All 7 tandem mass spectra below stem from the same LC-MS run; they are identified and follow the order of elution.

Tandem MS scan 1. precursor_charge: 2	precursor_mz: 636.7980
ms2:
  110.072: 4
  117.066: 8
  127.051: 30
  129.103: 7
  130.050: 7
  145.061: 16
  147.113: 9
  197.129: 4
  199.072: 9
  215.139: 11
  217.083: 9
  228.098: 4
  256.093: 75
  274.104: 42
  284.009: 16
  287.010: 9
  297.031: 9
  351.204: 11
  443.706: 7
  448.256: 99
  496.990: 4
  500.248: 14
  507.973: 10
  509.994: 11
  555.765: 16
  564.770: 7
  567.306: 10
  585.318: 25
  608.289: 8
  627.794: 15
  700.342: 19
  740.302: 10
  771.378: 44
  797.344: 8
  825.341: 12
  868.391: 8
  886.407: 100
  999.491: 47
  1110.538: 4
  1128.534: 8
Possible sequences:
- GSELDADHPGFK	very high, 99%
PTMs: none
Precursor error: +2.5 ppm
Cleavages seen: 10 of 11
Precursor neutral mass: 1271.581 Da
Order not fixed by the main ion series: G10-F11
Assignments: 110.072 = immonium H, 117.066 = a(2), 127.051 = b(2)-18, 129.103 = y(1)-18, 145.061 = b(2), 147.113 = y(1), 199.072 = int. SE-18, 217.083 = int. SE, 256.093 = b(3)-18, 274.104 = b(3), 351.204 = y(3), 443.706 = y(8)^2+, 448.256 = y(4), 500.248 = y(9)^2+, 555.765 = y(10)-18^2+, 564.770 = y(10)^2+, 585.318 = y(5), 608.289 = y(11)^2+, 627.794 = precursor-18^2+, 700.342 = y(6), 771.378 = y(7), 797.344 = a(8), 825.341 = b(8), 868.391 = y(8)-18, 886.407 = y(8), 999.491 = y(9), 1128.534 = y(10)

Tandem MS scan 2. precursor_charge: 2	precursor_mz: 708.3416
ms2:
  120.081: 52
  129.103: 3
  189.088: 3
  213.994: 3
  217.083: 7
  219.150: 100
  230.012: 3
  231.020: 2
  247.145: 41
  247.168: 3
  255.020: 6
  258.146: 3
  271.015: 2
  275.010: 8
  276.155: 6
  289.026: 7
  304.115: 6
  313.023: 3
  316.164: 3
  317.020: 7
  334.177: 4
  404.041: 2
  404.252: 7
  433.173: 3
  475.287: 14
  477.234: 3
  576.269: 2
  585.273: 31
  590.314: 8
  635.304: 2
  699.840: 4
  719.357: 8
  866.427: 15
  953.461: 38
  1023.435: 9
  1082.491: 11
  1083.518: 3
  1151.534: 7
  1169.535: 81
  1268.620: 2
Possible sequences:
- FVSESFEDAKEK	very high, 99%
PTMs: none
Precursor error: +5.0 ppm
Cleavages seen: 10 of 11
Source protein: Tryptophan 5-hydroxylase 1 (TPH1, P17752)
Residues: 374-385
Precursor neutral mass: 1414.669 Da
Order not fixed by the main ion series: E11-K12
Assignments: 120.081 = immonium F, 129.103 = y(1)-18, 189.088 = int. SE-28, 217.083 = int. SE, 219.150 = a(2), 247.145 = b(2), 258.146 = y(2)-18, 276.155 = y(2), 304.115 = int. SES, 316.164 = b(3)-18, 334.177 = b(3), 404.252 = y(3), 475.287 = y(4), 477.234 = y(8)^2+, 576.269 = y(10)-18^2+, 585.273 = y(10)^2+, 590.314 = y(5), 719.357 = y(6), 866.427 = y(7), 953.461 = y(8), 1082.491 = y(9), 1151.534 = y(10)-18, 1169.535 = y(10), 1268.620 = y(11)

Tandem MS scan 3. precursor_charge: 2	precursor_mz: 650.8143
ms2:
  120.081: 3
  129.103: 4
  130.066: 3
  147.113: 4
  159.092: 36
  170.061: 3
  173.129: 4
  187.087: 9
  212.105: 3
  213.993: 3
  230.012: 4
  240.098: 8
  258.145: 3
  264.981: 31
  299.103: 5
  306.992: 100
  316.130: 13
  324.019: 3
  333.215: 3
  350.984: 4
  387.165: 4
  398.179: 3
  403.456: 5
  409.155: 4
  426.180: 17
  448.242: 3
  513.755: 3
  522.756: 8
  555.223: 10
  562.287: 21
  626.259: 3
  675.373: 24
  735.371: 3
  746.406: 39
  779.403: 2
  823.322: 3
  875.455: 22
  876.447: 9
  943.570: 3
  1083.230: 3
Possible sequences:
- (pyro)-QQWEALNDSVK	very high, 99%
PTMs: cyclisation to pyroglutamate on the N-terminus
Precursor error: +3.5 ppm
Cleavages seen: 8 of 10
Source protein: DnaJ homolog subfamily C member 12 (DNAJC12, Q9UKB3)
Residues: 88-98
Precursor neutral mass: 1299.614 Da
Order not fixed by the main ion series: Q1-Q2, S9-V10
Assignments: 129.103 = y(1)-18, 147.113 = y(1), 159.092 = immonium W, 212.105 = a(2), 240.098 = b(2), 316.130 = int. WE, 333.215 = y(3), 387.165 = int. WEA, 398.179 = a(3), 409.155 = b(3)-17, 426.180 = b(3), 448.242 = y(4), 522.756 = y(9)-17^2+, 555.223 = b(4), 562.287 = y(5), 626.259 = b(5), 675.373 = y(6), 746.406 = y(7), 875.455 = y(8)

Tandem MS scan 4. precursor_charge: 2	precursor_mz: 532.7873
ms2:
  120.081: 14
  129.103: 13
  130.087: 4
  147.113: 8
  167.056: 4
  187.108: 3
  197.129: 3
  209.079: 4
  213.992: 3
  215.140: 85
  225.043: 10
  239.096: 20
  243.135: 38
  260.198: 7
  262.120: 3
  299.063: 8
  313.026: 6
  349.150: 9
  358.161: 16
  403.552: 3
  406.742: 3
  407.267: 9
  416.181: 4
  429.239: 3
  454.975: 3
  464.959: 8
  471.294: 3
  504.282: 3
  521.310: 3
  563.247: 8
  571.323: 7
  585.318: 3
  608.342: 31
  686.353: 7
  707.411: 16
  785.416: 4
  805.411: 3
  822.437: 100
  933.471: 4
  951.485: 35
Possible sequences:
- LEDVSNFLK	very high, 99%
PTMs: none
Precursor error: +4.8 ppm
Cleavages seen: 8 of 8
Source protein: Tryptophan 5-hydroxylase 1 (TPH1, P17752)
Residues: 214-222
Precursor neutral mass: 1063.560 Da
Order not fixed by the main ion series: none
Assignments: 120.081 = immonium F, 129.103 = y(1)-18, 130.087 = y(1)-17, 147.113 = y(1), 187.108 = int. VS, 215.140 = a(2), 243.135 = b(2), 260.198 = y(2), 262.120 = int. NF, 349.150 = int. SNF, 358.161 = b(3), 407.267 = y(3), 416.181 = int. DVSN, 504.282 = y(4)-17, 521.310 = y(4), 608.342 = y(5), 707.411 = y(6), 805.411 = y(7)-17, 822.437 = y(7), 933.471 = y(8)-18, 951.485 = y(8)

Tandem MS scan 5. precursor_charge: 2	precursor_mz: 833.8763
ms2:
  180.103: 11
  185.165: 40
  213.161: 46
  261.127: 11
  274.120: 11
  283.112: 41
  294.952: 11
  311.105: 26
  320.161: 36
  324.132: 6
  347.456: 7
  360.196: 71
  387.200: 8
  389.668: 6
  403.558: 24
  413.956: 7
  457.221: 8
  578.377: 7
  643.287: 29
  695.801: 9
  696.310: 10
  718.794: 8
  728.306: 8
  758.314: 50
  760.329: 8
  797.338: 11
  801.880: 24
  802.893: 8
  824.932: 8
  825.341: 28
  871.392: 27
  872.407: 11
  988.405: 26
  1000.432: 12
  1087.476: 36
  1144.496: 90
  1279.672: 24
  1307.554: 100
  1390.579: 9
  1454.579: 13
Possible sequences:
- VLM(ox)YGSELDADHPGF	very high, 99%
PTMs: oxidation on M3
Precursor error: +2.1 ppm
Cleavages seen: 10 of 14
Precursor neutral mass: 1665.738 Da
Order not fixed by the main ion series: V1-L2, A10-D11, P13-F15
Assignments: 185.165 = a(2), 213.161 = b(2), 261.127 = int. LM(ox), 283.112 = int. M(ox)Y-28, 311.105 = int. M(ox)Y, 320.161 = y(3), 324.132 = int. ADH, 360.196 = b(3), 457.221 = y(4), 643.287 = y(6), 718.794 = y(13)-18^2+, 758.314 = y(7), 801.880 = precursor-64^2+, 871.392 = y(8), 1000.432 = y(9), 1087.476 = y(10), 1144.496 = y(11), 1307.554 = y(12), 1454.579 = y(13)

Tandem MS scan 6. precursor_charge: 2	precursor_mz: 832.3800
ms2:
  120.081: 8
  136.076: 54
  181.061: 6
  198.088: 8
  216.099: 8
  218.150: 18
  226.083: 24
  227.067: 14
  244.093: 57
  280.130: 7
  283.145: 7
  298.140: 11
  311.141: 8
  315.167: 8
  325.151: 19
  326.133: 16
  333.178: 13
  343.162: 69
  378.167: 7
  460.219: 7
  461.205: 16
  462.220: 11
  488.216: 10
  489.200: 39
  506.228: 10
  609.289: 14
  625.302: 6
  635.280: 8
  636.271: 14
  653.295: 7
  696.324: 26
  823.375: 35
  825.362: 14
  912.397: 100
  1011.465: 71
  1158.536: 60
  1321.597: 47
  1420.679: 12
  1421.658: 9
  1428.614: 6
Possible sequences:
- QDVYFVSESFEDAK	very high, 99%
PTMs: none
Precursor error: +2.5 ppm
Cleavages seen: 11 of 13
Source protein: Tryptophan 5-hydroxylase 1 (TPH1, P17752)
Residues: 370-383
Precursor neutral mass: 1662.745 Da
Order not fixed by the main ion series: Q1-D2, A13-K14
Assignments: 120.081 = immonium F, 136.076 = immonium Y, 216.099 = a(2), 218.150 = y(2), 226.083 = b(2)-18, 227.067 = b(2)-17, 244.093 = b(2), 283.145 = int. YF-28, 311.141 = int. YF, 315.167 = a(3), 325.151 = b(3)-18, 326.133 = b(3)-17, 333.178 = y(3), 343.162 = b(3), 378.167 = int. DVY, 462.220 = y(4), 488.216 = b(4)-18, 489.200 = b(4)-17, 506.228 = b(4), 609.289 = y(5), 625.302 = a(5), 635.280 = b(5)-18, 636.271 = b(5)-17, 653.295 = b(5), 696.324 = y(6), 823.375 = precursor-18^2+, 825.362 = y(7), 912.397 = y(8), 1011.465 = y(9), 1158.536 = y(10), 1321.597 = y(11), 1420.679 = y(12)

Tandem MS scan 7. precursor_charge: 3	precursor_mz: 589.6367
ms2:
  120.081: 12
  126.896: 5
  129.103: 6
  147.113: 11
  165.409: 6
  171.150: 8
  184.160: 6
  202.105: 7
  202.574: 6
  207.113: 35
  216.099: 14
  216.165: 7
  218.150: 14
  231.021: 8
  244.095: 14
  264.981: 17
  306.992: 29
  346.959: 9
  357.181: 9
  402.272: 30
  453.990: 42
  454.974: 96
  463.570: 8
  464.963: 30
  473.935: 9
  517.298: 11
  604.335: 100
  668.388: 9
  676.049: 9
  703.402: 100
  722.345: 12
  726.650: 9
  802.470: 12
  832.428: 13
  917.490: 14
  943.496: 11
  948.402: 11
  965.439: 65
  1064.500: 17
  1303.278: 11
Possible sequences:
- NELQHDLDVVSDALAK	very high, 99%
PTMs: none
Precursor error: +2.1 ppm
Cleavages seen: 10 of 15
Source protein: Tryptophan 5-hydroxylase 1 (TPH1, P17752)
Residues: 422-437
Precursor neutral mass: 1765.888 Da
Order not fixed by the main ion series: N1-E2, Q4-L7, A13-L14
Assignments: 129.103 = y(1)-18, 147.113 = y(1), 216.099 = a(2), 218.150 = y(2), 244.095 = b(2), 357.181 = b(3), 402.272 = y(4), 517.298 = y(5), 604.335 = y(6), 703.402 = y(7), 802.470 = y(8), 917.490 = y(9), 948.402 = b(8)-17, 965.439 = b(8), 1064.500 = b(9)

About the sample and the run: Sample source (organism): Homo sapiens. These are HCD spectra.